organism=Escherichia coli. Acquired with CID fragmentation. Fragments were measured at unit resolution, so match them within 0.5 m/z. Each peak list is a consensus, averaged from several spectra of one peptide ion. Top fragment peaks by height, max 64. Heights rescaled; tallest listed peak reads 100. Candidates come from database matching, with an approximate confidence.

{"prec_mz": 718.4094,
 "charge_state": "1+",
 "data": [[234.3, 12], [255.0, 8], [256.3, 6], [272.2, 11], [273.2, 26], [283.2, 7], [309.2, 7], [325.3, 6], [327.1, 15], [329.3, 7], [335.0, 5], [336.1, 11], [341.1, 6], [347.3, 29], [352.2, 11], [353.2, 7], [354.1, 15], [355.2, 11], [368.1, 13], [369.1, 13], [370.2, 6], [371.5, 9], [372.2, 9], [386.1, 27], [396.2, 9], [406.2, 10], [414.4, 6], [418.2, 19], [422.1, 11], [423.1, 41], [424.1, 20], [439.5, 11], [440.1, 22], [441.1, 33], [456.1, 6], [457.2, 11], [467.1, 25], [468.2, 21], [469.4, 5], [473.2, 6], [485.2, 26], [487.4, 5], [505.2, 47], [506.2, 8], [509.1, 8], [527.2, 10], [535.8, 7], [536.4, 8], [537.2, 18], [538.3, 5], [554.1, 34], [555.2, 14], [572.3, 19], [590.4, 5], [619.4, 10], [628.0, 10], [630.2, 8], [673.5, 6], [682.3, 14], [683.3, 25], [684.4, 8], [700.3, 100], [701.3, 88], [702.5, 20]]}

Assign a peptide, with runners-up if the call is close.
VNSALSK
Probability: 0.99

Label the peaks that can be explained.
354.1 (b4-H2O); 372.2 (b4); 418.2 (y4); 457.2 (a5); 485.2 (b5); 505.2 (y5); 506.2 (y5 iso1); 554.1 (b6-H2O); 555.2 (b6-H2O iso1); 572.3 (b6); 700.3 (parent-H2O)

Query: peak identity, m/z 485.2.
mz=485.2; ion=b5; description=the first 5 residues (VNSAL), charge 1+

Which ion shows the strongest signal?
That peak, m/z 700.3, is parent-H2O: the whole peptide after loss of water.

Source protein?
Outer membrane lipoprotein DolP (dolP, P64596), residues 54 to 60.

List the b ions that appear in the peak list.
b4, b5 and b6.